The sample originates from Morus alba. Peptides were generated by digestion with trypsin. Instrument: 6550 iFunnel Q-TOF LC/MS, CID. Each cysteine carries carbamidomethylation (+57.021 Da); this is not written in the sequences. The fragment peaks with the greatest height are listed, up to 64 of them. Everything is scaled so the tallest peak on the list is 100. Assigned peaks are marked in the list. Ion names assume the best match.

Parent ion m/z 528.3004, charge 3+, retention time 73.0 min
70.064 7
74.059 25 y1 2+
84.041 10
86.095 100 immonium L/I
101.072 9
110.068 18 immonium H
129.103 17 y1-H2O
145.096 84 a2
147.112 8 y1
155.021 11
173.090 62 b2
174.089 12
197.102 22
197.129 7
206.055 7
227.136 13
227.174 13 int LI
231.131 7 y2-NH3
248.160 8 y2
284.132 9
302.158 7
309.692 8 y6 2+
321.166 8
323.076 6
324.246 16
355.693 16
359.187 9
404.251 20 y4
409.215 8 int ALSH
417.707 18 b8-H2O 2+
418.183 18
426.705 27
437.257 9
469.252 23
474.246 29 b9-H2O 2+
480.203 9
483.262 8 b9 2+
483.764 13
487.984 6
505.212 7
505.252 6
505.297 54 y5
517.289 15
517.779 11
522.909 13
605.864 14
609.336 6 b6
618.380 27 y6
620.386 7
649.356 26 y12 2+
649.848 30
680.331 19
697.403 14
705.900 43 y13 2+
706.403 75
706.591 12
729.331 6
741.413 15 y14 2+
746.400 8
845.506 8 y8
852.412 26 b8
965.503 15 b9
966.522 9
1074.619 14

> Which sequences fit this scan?
1. TALSHVENLITGVTK [99%]

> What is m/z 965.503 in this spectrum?
Peak m/z 965.503 -> b9: the first 9 residues (TALSHVENL), charge 1+.

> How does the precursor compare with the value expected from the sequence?
+4.3 ppm, based on a calculated m/z of 528.2982.

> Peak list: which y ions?
y1, y2, y4, y5, y6, y8, y12, y13 and y14.